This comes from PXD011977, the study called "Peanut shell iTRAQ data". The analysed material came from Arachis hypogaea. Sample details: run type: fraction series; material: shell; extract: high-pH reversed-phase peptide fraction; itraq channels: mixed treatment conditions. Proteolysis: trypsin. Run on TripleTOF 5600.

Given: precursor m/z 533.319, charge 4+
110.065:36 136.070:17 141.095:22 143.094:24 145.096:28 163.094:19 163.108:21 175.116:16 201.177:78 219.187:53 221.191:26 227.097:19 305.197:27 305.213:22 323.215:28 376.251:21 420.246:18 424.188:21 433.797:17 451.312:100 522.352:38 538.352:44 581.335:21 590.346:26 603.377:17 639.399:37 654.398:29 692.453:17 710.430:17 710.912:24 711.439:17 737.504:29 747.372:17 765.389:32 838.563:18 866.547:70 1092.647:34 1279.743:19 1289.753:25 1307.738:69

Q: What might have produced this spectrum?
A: [iTRAQ8plex]-K[iTRAQ8plex]EPESQLATSK[iTRAQ8plex], 0.99

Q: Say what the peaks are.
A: 451.312 is y(1), 866.547 is b(2), 1307.738 is b(6), 538.352 is y(2), 639.399 is y(3), 1092.647 is b(4), 737.504 is b(1), 590.346 is b(5)^2+, 1289.753 is b(6)-18, 710.912 is b(7)^2+, 305.213 is tag ion, 581.335 is b(5)-18^2+, 1279.743 is a(6), 838.563 is a(2), 710.430 is y(4)

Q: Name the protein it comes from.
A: 60S ribosomal protein L17 (Ahy_B03g066583, A0A445A4B5), residues 183 to 193 (shared; other genes: 2).

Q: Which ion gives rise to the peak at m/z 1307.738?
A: m/z 1307.738 is labelled b(6), which refers to the first 6 residues (KEPESQ), charge 1+.

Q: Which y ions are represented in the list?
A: y1, y2, y3 and y4.

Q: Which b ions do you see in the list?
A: b1, b2, b4, b5, b6 and b7.